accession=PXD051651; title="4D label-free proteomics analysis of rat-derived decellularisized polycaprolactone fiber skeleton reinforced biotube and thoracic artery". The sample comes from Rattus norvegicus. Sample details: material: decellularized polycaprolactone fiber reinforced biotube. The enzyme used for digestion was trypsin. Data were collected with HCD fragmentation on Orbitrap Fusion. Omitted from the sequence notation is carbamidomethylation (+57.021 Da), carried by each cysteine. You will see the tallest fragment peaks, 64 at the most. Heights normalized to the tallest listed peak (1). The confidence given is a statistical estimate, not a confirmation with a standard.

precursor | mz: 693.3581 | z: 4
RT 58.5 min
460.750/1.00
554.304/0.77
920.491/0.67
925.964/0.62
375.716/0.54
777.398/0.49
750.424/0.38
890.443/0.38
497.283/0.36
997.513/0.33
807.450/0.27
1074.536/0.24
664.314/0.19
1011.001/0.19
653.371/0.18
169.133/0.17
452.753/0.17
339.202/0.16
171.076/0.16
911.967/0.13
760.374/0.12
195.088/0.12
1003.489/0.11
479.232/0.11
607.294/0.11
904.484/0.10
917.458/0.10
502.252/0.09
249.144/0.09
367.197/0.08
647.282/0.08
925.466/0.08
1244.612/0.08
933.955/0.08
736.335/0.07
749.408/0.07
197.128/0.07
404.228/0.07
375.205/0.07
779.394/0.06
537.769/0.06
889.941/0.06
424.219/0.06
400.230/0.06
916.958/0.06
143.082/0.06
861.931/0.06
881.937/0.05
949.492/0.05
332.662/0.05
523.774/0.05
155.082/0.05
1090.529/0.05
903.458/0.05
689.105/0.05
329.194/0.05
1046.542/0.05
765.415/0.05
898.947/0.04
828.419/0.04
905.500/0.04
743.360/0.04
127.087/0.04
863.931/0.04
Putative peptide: GHNGLQGLPGLAGLHGDQGAP[+15.9949]GPVGPAGPR (75%)
Neutral mass: 2769.403 Da
Annotation:
- 127.087: internal PG-CO
- 143.082: internal P[+15.9949]G-CO
- 155.082: internal PG
- 169.133: internal PV-CO
- 171.076: internal P[+15.9949]G
- 195.088: b2
- 197.128: internal PV
- 249.144: y5²⁺
- 329.194: y3
- 332.662: b7²⁺
- 339.202: internal PGLA
- 367.197: y8-NH3²⁺
- 375.716: y8²⁺
- 400.230: y4
- 404.228: y9²⁺
- 424.219: internal P[+15.9949]GPVG
- 460.750: y10²⁺
- 479.232: b5
- 497.283: y5
- 554.304: y6
- 607.294: b6
- 647.282: b7-NH3
- 653.371: y7
- 664.314: b7
- 689.105: parent-NH3⁴⁺
- 743.360: y16²⁺
- 749.408: a8
- 750.424: y8
- 760.374: b8-NH3
- 777.398: b8
- 807.450: y9
- 828.419: y18²⁺
- 861.931: b18²⁺
- 863.931: y19²⁺
- 881.937: b19-NH3²⁺
- 890.443: b19²⁺
- 903.458: y10-NH3
- 911.967: y20-NH3²⁺
- 916.958: b20-H2O²⁺
- 917.458: b20-NH3²⁺
- 920.491: y10
- 925.964: b20²⁺
- 997.513: y22²⁺
- 1011.001: b22²⁺